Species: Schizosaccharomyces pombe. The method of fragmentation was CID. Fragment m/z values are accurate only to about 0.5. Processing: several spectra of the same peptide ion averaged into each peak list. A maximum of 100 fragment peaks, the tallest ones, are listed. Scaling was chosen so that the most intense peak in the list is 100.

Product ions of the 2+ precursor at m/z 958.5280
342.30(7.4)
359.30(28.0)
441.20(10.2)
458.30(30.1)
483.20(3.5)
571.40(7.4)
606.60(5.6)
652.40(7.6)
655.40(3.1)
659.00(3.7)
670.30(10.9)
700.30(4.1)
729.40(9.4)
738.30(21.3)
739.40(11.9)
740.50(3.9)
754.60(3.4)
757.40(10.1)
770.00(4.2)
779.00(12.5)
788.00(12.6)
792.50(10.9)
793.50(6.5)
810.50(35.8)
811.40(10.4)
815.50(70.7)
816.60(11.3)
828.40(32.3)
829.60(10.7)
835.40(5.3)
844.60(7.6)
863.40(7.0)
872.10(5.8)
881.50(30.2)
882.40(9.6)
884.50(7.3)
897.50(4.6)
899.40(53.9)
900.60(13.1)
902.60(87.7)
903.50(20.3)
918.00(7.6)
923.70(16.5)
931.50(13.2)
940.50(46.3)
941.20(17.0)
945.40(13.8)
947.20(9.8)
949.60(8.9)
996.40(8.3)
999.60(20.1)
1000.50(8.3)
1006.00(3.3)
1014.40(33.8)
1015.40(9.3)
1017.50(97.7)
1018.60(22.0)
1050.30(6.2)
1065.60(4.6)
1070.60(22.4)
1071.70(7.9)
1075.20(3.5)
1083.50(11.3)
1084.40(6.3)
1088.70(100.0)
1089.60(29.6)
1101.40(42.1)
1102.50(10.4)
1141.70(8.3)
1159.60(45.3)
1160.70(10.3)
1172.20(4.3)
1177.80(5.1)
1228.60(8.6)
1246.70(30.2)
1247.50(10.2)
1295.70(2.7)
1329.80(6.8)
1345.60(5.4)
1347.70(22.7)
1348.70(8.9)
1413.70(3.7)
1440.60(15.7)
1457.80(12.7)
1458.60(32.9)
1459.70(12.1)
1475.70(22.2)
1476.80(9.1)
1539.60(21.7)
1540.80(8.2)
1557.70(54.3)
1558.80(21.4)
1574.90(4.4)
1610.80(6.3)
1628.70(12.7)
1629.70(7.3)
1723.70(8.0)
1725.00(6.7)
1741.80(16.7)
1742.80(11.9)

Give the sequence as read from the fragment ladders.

At charge 2+, a precursor m/z of 958.5280 gives a neutral mass of 1915.041 Da.

Series: y; read from: C-terminus; start: water plus a proton (19.018):
y? 359.30: +340.28 = a gap (residues unknown)
y? 458.30: +99.00 = V
y? 571.40: +113.10 = L/I
y? 815.50: +244.10 = tentatively D + E, or F + P, or L/I + M, or M(+15.99) + P, order unknown
y? 902.60: +87.10 = S
y? 1017.50: +114.90 = D
y? 1088.70: +71.20 = A
y? 1159.60: +70.90 = A
y? 1246.70: +87.10 = S
y? 1347.70: +101.00 = T
y? 1475.70: +128.00 = K/Q
y? 1574.90: +99.20 = V
Delta mass, final y ion to intact peptide (MH+): 341.15 = a gap (residues unknown)

b ladder, read from the N-terminal end, beginning with a proton (1.007):
b? 441.20: +440.19 = a gap (residues unknown)
b? 670.30: +229.10 = tentatively D + N, or K/Q + T, order unknown
b? 757.40: +87.10 = S
b? 828.40: +71.00 = A
b? 899.40: +71.00 = A
b? 1014.40: +115.00 = D
b? 1101.40: +87.00 = S
b? 1345.60: +244.20 = tentatively D + E, or F + P, or L/I + M, or M(+15.99) + P, order unknown
b? 1458.60: +113.00 = L/I
b? 1557.70: +99.10 = V
b? 1628.70: +71.00 = A
b? 1741.80: +113.10 = L/I
From: last b ion; to: whole peptide (MH+ - H2O); difference: 156.24 = R

Together the steps give {341.15}V(K/Q)TSAADS{244.20}LVALR, with each open stretch written as its mass. Read L as L or I.

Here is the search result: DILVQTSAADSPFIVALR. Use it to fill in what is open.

341.15 Da is DIL, whose residues add up to 341.195.
244.20 Da is PF, whose residues add up to 244.121.
Calculated mass 1915.041 Da; observed 1915.041 Da.

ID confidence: firm, 99%
Matched peaks:
ion	m/z
y3	359.30
b4	441.20
y4	458.30
y5	571.40
b6-H2O	652.40
b6	670.30
y6-H2O	700.30
a7	729.40
y14^2	738.30
b7	757.40
y15^2	788.00
b8-H2O	810.50
y7	815.50
y7 M+1	816.60
b8	828.40
b8 M+1	829.60
y16^2	844.60
b9-H2O	881.50
y8-H2O	884.50
b9	899.40
b9 M+1	900.60
y8	902.60
y8 M+1	903.50
parent-H2O^2	949.60
b10-H2O	996.40
y9-H2O	999.60
y9-H2O M+1	1000.50
b10	1014.40
b10 M+1	1015.40
y9	1017.50
y9 M+1	1018.60
y10-H2O	1070.60
y10-H2O M+1	1071.70
b11-H2O	1083.50
y10	1088.70
y10 M+1	1089.60
b11	1101.40
b11 M+1	1102.50
y11	1159.60
y11 M+1	1160.70
y12-H2O	1228.60
y12	1246.70
y12 M+1	1247.50
y13-H2O	1329.80
b13	1345.60
y13	1347.70
y13 M+1	1348.70
b14-H2O	1440.60
y14-H2O	1457.80
b14	1458.60
b14 M+1	1459.70
y14	1475.70
y14 M+1	1476.80
b15	1557.70
b15 M+1	1558.80
y15	1574.90
b16-H2O	1610.80
b16	1628.70
b16 M+1	1629.70
b17-NH3	1725.00
b17	1741.80
b17 M+1	1742.80